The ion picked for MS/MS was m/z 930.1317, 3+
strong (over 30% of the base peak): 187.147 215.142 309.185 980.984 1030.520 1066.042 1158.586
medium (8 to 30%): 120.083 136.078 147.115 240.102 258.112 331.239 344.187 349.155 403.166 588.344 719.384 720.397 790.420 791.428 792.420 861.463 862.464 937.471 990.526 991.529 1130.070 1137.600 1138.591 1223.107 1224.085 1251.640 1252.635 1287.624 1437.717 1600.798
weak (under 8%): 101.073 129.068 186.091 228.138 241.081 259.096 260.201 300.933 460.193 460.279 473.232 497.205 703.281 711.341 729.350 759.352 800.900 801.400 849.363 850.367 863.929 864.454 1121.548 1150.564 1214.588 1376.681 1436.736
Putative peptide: TLEEGQAVSFEVEEGNRGPQAANVEK 90%
Mods: none
Calculated mass: 2787.3311 Da
Precursor mass error: +15.1 ppm
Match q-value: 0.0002
From protein: Cold-shock protein (CKN69_00580, A0A2R8A1N4)
Protein positions: 40-65
Protein's organism: Carnobacterium divergens
Interpreted peaks:
  101.073 imm. Q
  120.083 imm. F
  147.115 y(1)
  186.091 internal GQ
  187.147 a(2)
  215.142 b(2)
  259.096 internal EE
  344.187 b(3)
  473.232 b(4)
  711.341 b(7)-H2O
  729.350 b(7)
  863.929 y(16) 2+
  937.471 y(17) 2+
  980.984 y(18) 2+
  1030.520 y(19) 2+
  1066.042 y(20) 2+
  1121.548 y(21)-NH3 2+
  1130.070 y(21) 2+
  1150.564 b(22) 2+
  1158.586 y(22) 2+
  1214.588 y(23)-NH3 2+
  1223.107 y(23) 2+
  1287.624 y(24) 2+

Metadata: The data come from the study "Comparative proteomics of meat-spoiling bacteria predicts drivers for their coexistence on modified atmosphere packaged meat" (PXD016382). Sample details: material: bacterial cells; medium: meat simulation medium; time: exponential growth phase. Digestion was done with trypsin. Mass spectrometer: Q Exactive HF-X. Fragmentation method: HCD.